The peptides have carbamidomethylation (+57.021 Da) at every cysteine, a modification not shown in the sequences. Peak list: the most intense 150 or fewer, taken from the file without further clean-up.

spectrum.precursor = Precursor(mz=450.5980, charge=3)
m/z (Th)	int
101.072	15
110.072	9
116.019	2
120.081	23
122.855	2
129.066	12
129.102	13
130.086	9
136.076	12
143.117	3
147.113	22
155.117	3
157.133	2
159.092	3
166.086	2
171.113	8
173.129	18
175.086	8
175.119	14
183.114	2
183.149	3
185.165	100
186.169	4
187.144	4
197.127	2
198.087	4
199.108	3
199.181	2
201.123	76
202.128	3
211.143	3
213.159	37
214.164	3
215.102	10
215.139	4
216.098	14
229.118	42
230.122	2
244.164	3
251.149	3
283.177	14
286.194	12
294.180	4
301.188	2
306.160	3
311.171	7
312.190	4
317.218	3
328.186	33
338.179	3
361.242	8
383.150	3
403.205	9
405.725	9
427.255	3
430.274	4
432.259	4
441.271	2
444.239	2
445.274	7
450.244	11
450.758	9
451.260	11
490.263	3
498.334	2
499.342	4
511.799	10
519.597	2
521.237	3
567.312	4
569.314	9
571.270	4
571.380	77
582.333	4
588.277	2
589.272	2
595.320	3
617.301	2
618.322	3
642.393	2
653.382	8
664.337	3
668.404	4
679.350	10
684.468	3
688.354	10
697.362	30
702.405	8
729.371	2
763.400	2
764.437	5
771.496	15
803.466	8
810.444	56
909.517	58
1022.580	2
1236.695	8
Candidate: IVDIVLS[+27.9949]HQGIK (prob. 0.90)
Monoisotopic mass: 1348.7715 Da | Mass error: +0.5 ppm | Backbone bonds with an ion: 10 of 11 | Stretches of unproven order: G10-I11
Labelled peaks:
mz,ion
185.165,a2
201.123,internal-DI-CO
909.517,y8
810.444,y7
229.118,internal-DI
213.159,b2
328.186,b3
697.362,y6
147.113,y1
101.072,imm(Q)
129.102,y1-H2O
511.799,y9 2+
679.350,y6-H2O
215.102,internal-VD
110.072,imm(H)
569.314,y10 2+
405.725,y7 2+
130.086,y1-NH3
171.113,internal-GI
1236.695,y11
445.274,y4
582.333,y5
186.169,a2 isotope
214.164,b2 isotope
427.255,internal-VDIV
143.117,internal-GI-CO
317.218,y3
202.128,internal-DI-CO isotope
441.271,b4
230.122,internal-DI isotope

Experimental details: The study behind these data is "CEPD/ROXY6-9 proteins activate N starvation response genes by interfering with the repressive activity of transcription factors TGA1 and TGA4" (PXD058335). The sample was sourced from Arabidopsis thaliana. Sample details: strain: Col-0; material: root; treatment: biotin 150 µM, 1 h; extract: streptavidin pull-down of biotinylated proteins. Proteolytic enzyme: trypsin. MS instrument: Q Exactive HF. The peak lists were processed by MaxQuant, which moves fragments of known charge to their 1+ m/z.